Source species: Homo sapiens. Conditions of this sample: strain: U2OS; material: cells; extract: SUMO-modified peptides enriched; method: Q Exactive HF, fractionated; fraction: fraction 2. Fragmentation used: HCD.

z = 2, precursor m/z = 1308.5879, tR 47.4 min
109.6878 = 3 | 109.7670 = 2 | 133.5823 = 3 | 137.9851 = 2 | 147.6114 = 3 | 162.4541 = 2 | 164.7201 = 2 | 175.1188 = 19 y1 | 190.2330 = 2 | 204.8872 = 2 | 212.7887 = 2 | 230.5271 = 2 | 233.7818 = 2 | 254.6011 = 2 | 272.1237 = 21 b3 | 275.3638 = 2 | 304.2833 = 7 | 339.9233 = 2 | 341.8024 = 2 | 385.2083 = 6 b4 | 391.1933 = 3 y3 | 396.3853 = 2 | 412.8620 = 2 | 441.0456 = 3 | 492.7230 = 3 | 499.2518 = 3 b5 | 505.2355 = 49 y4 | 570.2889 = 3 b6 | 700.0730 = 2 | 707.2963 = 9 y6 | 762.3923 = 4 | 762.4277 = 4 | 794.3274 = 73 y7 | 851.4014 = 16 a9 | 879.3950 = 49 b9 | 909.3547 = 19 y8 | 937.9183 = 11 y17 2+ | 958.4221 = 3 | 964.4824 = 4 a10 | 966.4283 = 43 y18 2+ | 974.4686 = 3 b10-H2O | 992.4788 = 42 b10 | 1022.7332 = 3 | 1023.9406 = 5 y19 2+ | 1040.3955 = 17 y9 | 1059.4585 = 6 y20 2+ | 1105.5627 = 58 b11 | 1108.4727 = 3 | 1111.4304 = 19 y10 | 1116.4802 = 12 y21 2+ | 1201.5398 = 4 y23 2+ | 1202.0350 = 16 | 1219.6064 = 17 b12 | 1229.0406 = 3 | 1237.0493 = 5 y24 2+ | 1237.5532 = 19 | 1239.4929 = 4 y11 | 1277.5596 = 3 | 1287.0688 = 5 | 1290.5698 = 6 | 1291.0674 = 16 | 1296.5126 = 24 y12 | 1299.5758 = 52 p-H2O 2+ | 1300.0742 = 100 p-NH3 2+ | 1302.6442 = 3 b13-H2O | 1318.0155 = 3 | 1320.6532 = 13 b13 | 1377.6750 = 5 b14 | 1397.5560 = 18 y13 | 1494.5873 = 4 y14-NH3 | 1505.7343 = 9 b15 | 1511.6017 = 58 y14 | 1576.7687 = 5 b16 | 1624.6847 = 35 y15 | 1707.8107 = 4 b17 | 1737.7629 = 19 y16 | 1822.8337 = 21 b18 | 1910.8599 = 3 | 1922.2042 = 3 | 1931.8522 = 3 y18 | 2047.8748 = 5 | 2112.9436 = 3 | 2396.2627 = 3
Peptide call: [+42.0106]-TAGINADGHLINTGQAMDSSDNSER
How sure: 99%
Alternative assignments: none found
Explained intensity: 85%
Protein match: Transcription factor Sp3 (SP3, Q02447)
Protein positions: 287-311
Protein's organism: Homo sapiens
Measured neutral mass: 2615.161 Da
Stretches of unproven order: S20-D21, S23-E24